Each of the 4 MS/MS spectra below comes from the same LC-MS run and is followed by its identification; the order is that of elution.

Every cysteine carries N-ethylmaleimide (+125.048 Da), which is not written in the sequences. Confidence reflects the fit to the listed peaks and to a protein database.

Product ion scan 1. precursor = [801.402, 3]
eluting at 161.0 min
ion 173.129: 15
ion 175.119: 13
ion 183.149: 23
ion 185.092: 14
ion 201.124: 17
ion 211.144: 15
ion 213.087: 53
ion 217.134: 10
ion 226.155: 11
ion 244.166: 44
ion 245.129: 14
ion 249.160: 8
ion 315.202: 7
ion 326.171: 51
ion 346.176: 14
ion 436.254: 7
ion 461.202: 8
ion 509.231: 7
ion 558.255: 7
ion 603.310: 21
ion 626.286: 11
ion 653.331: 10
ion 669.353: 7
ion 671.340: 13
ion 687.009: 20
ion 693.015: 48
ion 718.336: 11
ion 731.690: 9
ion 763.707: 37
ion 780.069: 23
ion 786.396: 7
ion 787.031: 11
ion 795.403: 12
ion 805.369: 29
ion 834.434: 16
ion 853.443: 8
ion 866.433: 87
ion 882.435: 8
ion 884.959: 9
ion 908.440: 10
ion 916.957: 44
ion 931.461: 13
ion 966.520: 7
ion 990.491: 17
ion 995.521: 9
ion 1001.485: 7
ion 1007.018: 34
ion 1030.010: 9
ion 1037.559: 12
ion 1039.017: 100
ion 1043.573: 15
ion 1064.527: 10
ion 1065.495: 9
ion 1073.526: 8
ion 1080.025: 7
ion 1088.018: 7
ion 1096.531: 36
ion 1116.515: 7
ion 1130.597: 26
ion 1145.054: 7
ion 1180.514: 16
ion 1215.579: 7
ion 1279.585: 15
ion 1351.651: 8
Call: LPDPFTPNLKVDM[+15.9949]LSDSSNAPK - 99%
Measured neutral mass: 2401.184 Da
Annotation:
ion 173.129: 15 = internal LS-CO
ion 175.119: 13 = n/a
ion 183.149: 23 = a2
ion 185.092: 14 = internal PD-CO
ion 201.124: 17 = internal LS
ion 211.144: 15 = b2
ion 213.087: 53 = internal PD
ion 217.134: 10 = internal PF-CO
ion 226.155: 11 = y2-H2O
ion 244.166: 44 = y2
ion 245.129: 14 = internal PF
ion 249.160: 8 = n/a
ion 315.202: 7 = y3
ion 326.171: 51 = b3
ion 346.176: 14 = internal PFT
ion 436.254: 7 = n/a
ion 461.202: 8 = internal DPFT
ion 509.231: 7 = n/a
ion 558.255: 7 = internal PDPFT
ion 603.310: 21 = y6
ion 626.286: 11 = n/a
ion 653.331: 10 = b6-H2O
ion 669.353: 7 = b12++
ion 671.340: 13 = b6
ion 687.009: 20 = n/a
ion 693.015: 48 = y19+++
ion 718.336: 11 = y7
ion 731.690: 9 = n/a
ion 763.707: 37 = y21+++
ion 780.069: 23 = precursor-CH4SO+++
ion 786.396: 7 = n/a
ion 787.031: 11 = n/a
ion 795.403: 12 = precursor-H2O+++
ion 805.369: 29 = y8
ion 834.434: 16 = y16-CH4SO++
ion 853.443: 8 = n/a
ion 866.433: 87 = y16++
ion 882.435: 8 = b8
ion 884.959: 9 = y17-CH4SO++
ion 908.440: 10 = y17-NH3++
ion 916.957: 44 = y17++
ion 931.461: 13 = n/a
ion 966.520: 7 = n/a
ion 990.491: 17 = y18++
ion 995.521: 9 = b9
ion 1001.485: 7 = y10-CH4SO
ion 1007.018: 34 = y19-CH4SO++
ion 1030.010: 9 = y19-H2O++
ion 1037.559: 12 = n/a
ion 1039.017: 100 = y19++
ion 1043.573: 15 = n/a
ion 1064.527: 10 = y20-CH4SO++
ion 1065.495: 9 = y10
ion 1073.526: 8 = n/a
ion 1080.025: 7 = b20++
ion 1088.018: 7 = y20-NH3++
ion 1096.531: 36 = y20++
ion 1116.515: 7 = y11-CH4SO
ion 1130.597: 26 = n/a
ion 1145.054: 7 = y21++
ion 1180.514: 16 = y11
ion 1215.579: 7 = y12-CH4SO
ion 1279.585: 15 = y12
ion 1351.651: 8 = n/a

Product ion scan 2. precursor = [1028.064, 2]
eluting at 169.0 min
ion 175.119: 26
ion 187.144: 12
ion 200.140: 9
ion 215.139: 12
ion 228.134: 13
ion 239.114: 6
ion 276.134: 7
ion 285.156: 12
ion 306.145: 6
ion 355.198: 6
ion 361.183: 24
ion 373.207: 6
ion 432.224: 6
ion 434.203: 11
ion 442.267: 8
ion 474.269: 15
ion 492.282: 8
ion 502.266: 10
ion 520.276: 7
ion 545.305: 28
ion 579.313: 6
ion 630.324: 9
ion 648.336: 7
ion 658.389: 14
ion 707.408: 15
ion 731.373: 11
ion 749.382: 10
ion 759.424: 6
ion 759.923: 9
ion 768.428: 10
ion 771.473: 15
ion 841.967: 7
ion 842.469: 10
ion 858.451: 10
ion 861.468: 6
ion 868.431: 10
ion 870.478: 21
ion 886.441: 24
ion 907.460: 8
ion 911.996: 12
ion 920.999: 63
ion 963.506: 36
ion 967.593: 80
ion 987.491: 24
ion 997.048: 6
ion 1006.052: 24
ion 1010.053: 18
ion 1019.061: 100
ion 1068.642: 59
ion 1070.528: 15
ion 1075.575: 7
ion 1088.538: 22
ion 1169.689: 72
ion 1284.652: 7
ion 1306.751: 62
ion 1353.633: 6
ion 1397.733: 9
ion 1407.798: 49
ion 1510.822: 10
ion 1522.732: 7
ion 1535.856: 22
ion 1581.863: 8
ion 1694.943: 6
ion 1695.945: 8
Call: TITGFQTHTTPVLLAIGER - 99%
Measured neutral mass: 2054.113 Da
Annotation:
ion 175.119: 26 = y1
ion 187.144: 12 = a2
ion 200.140: 9 = n/a
ion 215.139: 12 = b2
ion 228.134: 13 = n/a
ion 239.114: 6 = internal TH
ion 276.134: 7 = internal FQ
ion 285.156: 12 = n/a
ion 306.145: 6 = internal TGF
ion 355.198: 6 = b4-H2O
ion 361.183: 24 = y3
ion 373.207: 6 = b4
ion 432.224: 6 = n/a
ion 434.203: 11 = internal TGFQ
ion 442.267: 8 = n/a
ion 474.269: 15 = y4
ion 492.282: 8 = a5
ion 502.266: 10 = b5-H2O
ion 520.276: 7 = b5
ion 545.305: 28 = y5
ion 579.313: 6 = n/a
ion 630.324: 9 = b6-H2O
ion 648.336: 7 = b6
ion 658.389: 14 = y6
ion 707.408: 15 = n/a
ion 731.373: 11 = b7-H2O
ion 749.382: 10 = b7
ion 759.424: 6 = y14-H2O++
ion 759.923: 9 = y14-NH3++
ion 768.428: 10 = y14++
ion 771.473: 15 = y7
ion 841.967: 7 = y15++
ion 842.469: 10 = y15++ isotope
ion 858.451: 10 = a8
ion 861.468: 6 = y16-H2O++
ion 868.431: 10 = b8-H2O
ion 870.478: 21 = y16++
ion 886.441: 24 = b8
ion 907.460: 8 = n/a
ion 911.996: 12 = y17-H2O++
ion 920.999: 63 = y17++
ion 963.506: 36 = n/a
ion 967.593: 80 = y9
ion 987.491: 24 = b9
ion 997.048: 6 = n/a
ion 1006.052: 24 = n/a
ion 1010.053: 18 = n/a
ion 1019.061: 100 = precursor-H2O++
ion 1068.642: 59 = y10
ion 1070.528: 15 = b10-H2O
ion 1075.575: 7 = n/a
ion 1088.538: 22 = b10
ion 1169.689: 72 = y11
ion 1284.652: 7 = b12
ion 1306.751: 62 = y12
ion 1353.633: 6 = n/a
ion 1397.733: 9 = b13
ion 1407.798: 49 = y13
ion 1510.822: 10 = b14
ion 1522.732: 7 = n/a
ion 1535.856: 22 = y14
ion 1581.863: 8 = b15
ion 1694.943: 6 = b16
ion 1695.945: 8 = b16 isotope

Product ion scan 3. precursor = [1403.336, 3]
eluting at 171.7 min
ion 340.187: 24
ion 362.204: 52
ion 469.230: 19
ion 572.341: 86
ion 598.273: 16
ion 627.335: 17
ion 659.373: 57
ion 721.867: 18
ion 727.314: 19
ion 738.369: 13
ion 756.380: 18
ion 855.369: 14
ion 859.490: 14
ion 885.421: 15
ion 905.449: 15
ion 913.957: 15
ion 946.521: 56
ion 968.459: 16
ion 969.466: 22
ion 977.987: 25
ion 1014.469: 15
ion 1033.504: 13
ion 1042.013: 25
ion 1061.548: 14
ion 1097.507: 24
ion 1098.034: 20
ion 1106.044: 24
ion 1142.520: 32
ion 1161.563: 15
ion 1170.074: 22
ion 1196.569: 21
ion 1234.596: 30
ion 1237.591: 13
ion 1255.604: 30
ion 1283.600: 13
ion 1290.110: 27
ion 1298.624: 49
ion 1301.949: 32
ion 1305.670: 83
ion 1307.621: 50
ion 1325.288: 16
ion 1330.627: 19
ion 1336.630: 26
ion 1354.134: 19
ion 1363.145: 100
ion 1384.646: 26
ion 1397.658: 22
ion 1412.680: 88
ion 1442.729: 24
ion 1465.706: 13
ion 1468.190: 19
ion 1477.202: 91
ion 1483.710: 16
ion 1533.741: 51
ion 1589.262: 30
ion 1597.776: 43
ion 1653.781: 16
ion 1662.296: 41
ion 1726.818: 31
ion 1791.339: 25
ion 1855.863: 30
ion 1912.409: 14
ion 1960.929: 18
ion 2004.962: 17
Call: VTSPIEEEEQLEVEQEQQQQQQQHPFDSSLSPISAGK - 99%
Measured neutral mass: 4206.986 Da
Annotation:
ion 340.187: 24 = internal PIE
ion 362.204: 52 = y4
ion 469.230: 19 = internal PIEE
ion 572.341: 86 = y6
ion 598.273: 16 = internal PIEEE
ion 627.335: 17 = b6
ion 659.373: 57 = y7
ion 721.867: 18 = y14++
ion 727.314: 19 = internal PIEEEE
ion 738.369: 13 = b7-H2O
ion 756.380: 18 = b7
ion 855.369: 14 = n/a
ion 859.490: 14 = y9
ion 885.421: 15 = b8
ion 905.449: 15 = y17-NH3++
ion 913.957: 15 = y17++
ion 946.521: 56 = y10
ion 968.459: 16 = n/a
ion 969.466: 22 = y18-NH3++
ion 977.987: 25 = y18++
ion 1014.469: 15 = b9
ion 1033.504: 13 = y19-NH3++
ion 1042.013: 25 = y19++
ion 1061.548: 14 = y11
ion 1097.507: 24 = n/a
ion 1098.034: 20 = n/a
ion 1106.044: 24 = y20++
ion 1142.520: 32 = b10
ion 1161.563: 15 = y21-NH3++
ion 1170.074: 22 = y21++
ion 1196.569: 21 = n/a
ion 1234.596: 30 = y22++
ion 1237.591: 13 = b11-H2O
ion 1255.604: 30 = b11
ion 1283.600: 13 = n/a
ion 1290.110: 27 = y23-NH3++
ion 1298.624: 49 = y23++
ion 1301.949: 32 = n/a
ion 1305.670: 83 = y13
ion 1307.621: 50 = y34+++
ion 1325.288: 16 = n/a
ion 1330.627: 19 = n/a
ion 1336.630: 26 = y35+++
ion 1354.134: 19 = y24-H2O++
ion 1363.145: 100 = y24++
ion 1384.646: 26 = b12
ion 1397.658: 22 = precursor-NH3+++
ion 1412.680: 88 = y25++
ion 1442.729: 24 = y14
ion 1465.706: 13 = b13-H2O
ion 1468.190: 19 = y26-H2O++
ion 1477.202: 91 = y26++
ion 1483.710: 16 = b13
ion 1533.741: 51 = y27++
ion 1589.262: 30 = y28-NH3++
ion 1597.776: 43 = y28++
ion 1653.781: 16 = y29-NH3++
ion 1662.296: 41 = y29++
ion 1726.818: 31 = y30++
ion 1791.339: 25 = y31++
ion 1855.863: 30 = y32++
ion 1912.409: 14 = y33++
ion 1960.929: 18 = y34++
ion 2004.962: 17 = n/a

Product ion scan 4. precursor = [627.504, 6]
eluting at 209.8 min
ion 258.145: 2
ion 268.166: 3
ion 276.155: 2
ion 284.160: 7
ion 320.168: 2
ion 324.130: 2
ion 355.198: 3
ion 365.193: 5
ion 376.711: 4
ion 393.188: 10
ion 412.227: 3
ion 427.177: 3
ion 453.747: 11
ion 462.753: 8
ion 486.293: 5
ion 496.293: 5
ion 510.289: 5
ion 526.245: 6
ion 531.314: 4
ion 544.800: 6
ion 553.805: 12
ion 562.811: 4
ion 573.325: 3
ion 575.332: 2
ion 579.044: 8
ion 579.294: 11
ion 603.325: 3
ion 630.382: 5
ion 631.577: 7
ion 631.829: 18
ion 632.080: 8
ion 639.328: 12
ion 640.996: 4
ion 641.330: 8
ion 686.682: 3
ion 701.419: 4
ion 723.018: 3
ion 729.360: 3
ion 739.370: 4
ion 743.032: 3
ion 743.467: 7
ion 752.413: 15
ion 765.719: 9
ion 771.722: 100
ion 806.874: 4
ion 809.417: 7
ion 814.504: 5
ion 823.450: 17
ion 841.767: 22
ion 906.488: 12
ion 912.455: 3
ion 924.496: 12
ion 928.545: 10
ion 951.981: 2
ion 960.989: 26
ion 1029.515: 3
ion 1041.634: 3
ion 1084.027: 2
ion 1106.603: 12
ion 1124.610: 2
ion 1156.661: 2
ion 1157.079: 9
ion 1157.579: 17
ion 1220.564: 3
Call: M[+15.9949]AAHVLLATLSIPLPSAHPEFDRFIEADKSPLEK - 99%
Measured neutral mass: 3758.980 Da
Annotation:
ion 258.145: 2 = y2-H2O
ion 268.166: 3 = n/a
ion 276.155: 2 = y2
ion 284.160: 7 = n/a
ion 320.168: 2 = b6++
ion 324.130: 2 = n/a
ion 355.198: 3 = n/a
ion 365.193: 5 = n/a
ion 376.711: 4 = b7++
ion 393.188: 10 = internal PSAH
ion 412.227: 3 = b8++
ion 427.177: 3 = b4
ion 453.747: 11 = b9-H2O++
ion 462.753: 8 = b9++
ion 486.293: 5 = y4
ion 496.293: 5 = n/a
ion 510.289: 5 = b10-H2O++
ion 526.245: 6 = b5
ion 531.314: 4 = n/a
ion 544.800: 6 = n/a
ion 553.805: 12 = b11-H2O++
ion 562.811: 4 = b11++
ion 573.325: 3 = y5
ion 575.332: 2 = b6-CH4SO
ion 579.044: 8 = n/a
ion 579.294: 11 = n/a
ion 603.325: 3 = internal PLPSAH
ion 630.382: 5 = n/a
ion 631.577: 7 = n/a
ion 631.829: 18 = n/a
ion 632.080: 8 = n/a
ion 639.328: 12 = b6
ion 640.996: 4 = y16+++
ion 641.330: 8 = y16+++ isotope
ion 686.682: 3 = y17+++
ion 701.419: 4 = y6
ion 723.018: 3 = n/a
ion 729.360: 3 = n/a
ion 739.370: 4 = y19+++
ion 743.032: 3 = n/a
ion 743.467: 7 = n/a
ion 752.413: 15 = b7
ion 765.719: 9 = n/a
ion 771.722: 100 = y20+++
ion 806.874: 4 = n/a
ion 809.417: 7 = y21+++
ion 814.504: 5 = n/a
ion 823.450: 17 = b8
ion 841.767: 22 = y22+++
ion 906.488: 12 = b9-H2O
ion 912.455: 3 = y15++
ion 924.496: 12 = b9
ion 928.545: 10 = n/a
ion 951.981: 2 = y16-H2O++
ion 960.989: 26 = y16++
ion 1029.515: 3 = y17++
ion 1041.634: 3 = n/a
ion 1084.027: 2 = n/a
ion 1106.603: 12 = b11-H2O
ion 1124.610: 2 = b11
ion 1156.661: 2 = n/a
ion 1157.079: 9 = y20++
ion 1157.579: 17 = y20++ isotope
ion 1220.564: 3 = n/a
Likely co-fragmented peptide: VDINALVAEIAK (2+), giving y5 531.31, y6 630.38, y7 743.47, y8 814.50, y9 928.55, y10 1041.63, y11 1156.66

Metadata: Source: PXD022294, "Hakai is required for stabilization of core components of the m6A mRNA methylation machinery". The material is from Drosophila melanogaster. Sample conditions: strain: S2R+; material: cells; genotype: control knockdown (lacZ dsRNA). Proteolysis: trypsin. Mass spectrometer: Q Exactive Plus. Fragmentation method: HCD.